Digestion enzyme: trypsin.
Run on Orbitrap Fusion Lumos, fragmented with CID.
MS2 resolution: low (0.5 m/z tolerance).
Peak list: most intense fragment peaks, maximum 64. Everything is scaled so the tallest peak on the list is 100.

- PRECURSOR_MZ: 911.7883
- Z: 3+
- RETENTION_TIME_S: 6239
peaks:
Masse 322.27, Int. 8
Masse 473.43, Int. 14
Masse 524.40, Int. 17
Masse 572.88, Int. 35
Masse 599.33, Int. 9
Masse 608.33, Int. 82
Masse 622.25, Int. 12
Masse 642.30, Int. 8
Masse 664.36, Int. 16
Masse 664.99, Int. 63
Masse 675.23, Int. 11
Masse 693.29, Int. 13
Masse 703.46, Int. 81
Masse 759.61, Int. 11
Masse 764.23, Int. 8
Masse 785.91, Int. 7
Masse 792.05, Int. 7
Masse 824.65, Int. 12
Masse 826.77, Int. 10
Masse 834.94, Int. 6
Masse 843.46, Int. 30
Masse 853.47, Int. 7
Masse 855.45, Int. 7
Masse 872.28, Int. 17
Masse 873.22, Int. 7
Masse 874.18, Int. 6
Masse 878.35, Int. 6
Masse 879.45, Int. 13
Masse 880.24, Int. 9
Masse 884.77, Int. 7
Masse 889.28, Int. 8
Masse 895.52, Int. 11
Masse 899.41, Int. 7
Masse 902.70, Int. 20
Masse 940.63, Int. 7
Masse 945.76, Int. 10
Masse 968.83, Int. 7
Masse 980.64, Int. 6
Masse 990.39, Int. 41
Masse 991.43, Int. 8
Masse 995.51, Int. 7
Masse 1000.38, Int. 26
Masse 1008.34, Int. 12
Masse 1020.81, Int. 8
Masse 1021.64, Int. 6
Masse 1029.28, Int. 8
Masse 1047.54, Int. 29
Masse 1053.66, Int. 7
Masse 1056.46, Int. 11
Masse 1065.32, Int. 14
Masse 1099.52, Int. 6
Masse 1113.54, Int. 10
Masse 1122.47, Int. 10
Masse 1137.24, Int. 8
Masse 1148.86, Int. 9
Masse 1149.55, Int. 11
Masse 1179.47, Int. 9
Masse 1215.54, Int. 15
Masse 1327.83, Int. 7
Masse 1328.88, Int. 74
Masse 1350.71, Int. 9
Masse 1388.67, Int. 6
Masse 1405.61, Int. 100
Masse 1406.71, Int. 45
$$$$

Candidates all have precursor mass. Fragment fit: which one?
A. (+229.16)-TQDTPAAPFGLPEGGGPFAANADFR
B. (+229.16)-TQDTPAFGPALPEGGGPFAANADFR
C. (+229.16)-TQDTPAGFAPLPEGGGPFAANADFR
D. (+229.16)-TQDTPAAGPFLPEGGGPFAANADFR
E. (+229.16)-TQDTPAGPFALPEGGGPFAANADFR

Best fit: B

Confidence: almost certain
Ion assignments: 322.27 -> y(2) | 524.40 -> b(8)^2 or y(10)-H2O^2 | 572.88 -> b(9)^2 | 608.33 -> b(10)^2 | 622.25 -> y(5) | 664.99 -> b(11)^2 | 675.23 -> b(4) or y(6)-H2O | 693.29 -> y(6) | 703.46 -> y(14)^2 | 764.23 -> y(7) | 843.46 -> b(6) | 872.28 -> y(18)^2 | 945.76 -> y(19)^2 | 990.39 -> b(7) | 1008.34 -> y(9) | 1056.46 -> b(20)^2 | 1065.32 -> y(10) | 1113.54 -> b(21)^2 | 1122.47 -> y(11) | 1149.55 -> b(22)^2 | 1179.47 -> y(12) | 1215.54 -> b(10) | 1328.88 -> b(11) | 1388.67 -> y(14)-NH3 | 1405.61 -> y(14) | 1406.71 -> y(14) iso1